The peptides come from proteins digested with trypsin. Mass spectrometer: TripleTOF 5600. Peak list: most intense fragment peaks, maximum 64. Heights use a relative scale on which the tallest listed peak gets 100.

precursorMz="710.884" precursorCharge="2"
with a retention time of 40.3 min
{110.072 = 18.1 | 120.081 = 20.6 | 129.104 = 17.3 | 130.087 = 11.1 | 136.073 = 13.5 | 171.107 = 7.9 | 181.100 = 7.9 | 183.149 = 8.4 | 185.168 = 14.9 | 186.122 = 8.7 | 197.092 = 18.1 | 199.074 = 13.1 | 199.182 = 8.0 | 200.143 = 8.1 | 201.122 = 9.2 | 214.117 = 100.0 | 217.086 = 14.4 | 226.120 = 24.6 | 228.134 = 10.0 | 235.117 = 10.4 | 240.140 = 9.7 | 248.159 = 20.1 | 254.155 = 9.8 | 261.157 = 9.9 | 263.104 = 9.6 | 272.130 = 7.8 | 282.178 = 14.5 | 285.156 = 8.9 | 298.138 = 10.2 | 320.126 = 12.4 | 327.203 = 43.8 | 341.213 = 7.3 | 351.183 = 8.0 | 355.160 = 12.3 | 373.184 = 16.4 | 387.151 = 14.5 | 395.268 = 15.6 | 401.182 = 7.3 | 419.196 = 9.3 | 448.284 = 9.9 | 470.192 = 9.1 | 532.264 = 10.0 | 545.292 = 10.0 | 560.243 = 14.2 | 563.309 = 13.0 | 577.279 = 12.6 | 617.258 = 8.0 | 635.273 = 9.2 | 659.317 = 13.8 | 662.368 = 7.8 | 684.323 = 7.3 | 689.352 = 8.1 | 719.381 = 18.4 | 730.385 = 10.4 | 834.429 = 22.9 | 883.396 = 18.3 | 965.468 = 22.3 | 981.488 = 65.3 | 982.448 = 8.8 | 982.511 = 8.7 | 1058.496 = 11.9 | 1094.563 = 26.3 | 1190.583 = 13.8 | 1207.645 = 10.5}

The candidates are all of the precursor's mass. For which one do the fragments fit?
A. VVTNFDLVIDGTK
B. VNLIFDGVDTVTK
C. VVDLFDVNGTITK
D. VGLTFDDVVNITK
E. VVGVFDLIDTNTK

Answer B: VNLIFDGVDTVTK. b and y ions matched to peaks: 1 for A, 11 for B, 2 for C, 1 for D and 1 for E.

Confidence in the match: 99%
Annotation: b2 (214.12), y9 (981.49), b3 (327.20), y10 (1094.56), y8 (834.43), immonium F (120.08), y2 (248.16), y7 (719.38), b2-NH3 (197.09), int(DGVD) (387.15), y5 (563.31), y1-NH3 (130.09), y11 (1207.65), y5-H2O (545.29), int(NL) (228.13), int(IF) (261.16), y4 (448.28), int(TV) (201.12), a2 (186.12), y6 (662.37)